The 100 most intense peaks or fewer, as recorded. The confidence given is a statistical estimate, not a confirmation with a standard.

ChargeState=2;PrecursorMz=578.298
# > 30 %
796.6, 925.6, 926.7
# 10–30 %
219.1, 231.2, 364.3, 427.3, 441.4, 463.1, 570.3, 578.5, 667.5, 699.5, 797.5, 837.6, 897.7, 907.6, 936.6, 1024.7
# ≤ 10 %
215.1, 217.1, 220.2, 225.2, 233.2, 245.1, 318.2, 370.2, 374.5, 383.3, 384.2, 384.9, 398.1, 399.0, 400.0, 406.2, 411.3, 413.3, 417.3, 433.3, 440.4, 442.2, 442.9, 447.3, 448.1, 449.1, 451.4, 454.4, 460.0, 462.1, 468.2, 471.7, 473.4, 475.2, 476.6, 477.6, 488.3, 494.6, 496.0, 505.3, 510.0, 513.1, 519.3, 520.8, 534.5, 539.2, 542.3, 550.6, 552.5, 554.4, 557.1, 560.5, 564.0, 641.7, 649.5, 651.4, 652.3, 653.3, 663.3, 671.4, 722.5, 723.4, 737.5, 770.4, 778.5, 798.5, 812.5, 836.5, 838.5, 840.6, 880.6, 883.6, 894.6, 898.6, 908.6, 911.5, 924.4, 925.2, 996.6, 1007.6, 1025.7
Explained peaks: 231.2 (y2 +VL); 364.3 (b3 +LIH); 451.4 (b4 +S); 552.5 (b5 +T); 667.5 (b6 +D); 796.6 (b7 +E); 925.6 (b8 +E); 1024.7 (b9 +V); 911.5 (y8-H2O); 534.5 (b5-H2O); 649.5 (b6-H2O); 778.5 (b7-H2O); 907.6 (b8-H2O); 797.5 (b7 isotope); 908.6 (b8-H2O isotope); 926.7 (b8 isotope); 1025.7 (b9 isotope)
Leading candidate: LIHSTDEEVL, 0.85 or LLHSTDEEVL, 0.15
The sequence fits with Ile and with Leu.
Chemical formula: C50H82N12O19
Calculated mass: 1154.5819 Da
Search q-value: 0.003
Peptide ends: one end was not made by the enzyme
Order not fixed by the main ion series: L1-H3

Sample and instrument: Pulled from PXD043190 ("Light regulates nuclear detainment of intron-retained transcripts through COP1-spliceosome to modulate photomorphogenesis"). The sample was taken from Arabidopsis thaliana. The sample: genotype: DCS4 overexpression (Flag tag); treatment: immunoprecipitation bait DCS4 (Flag tag). Proteolytic enzyme: trypsin. These are HCD spectra acquired on Orbitrap Fusion. Fragments were measured at unit resolution, so match them within 0.5 m/z.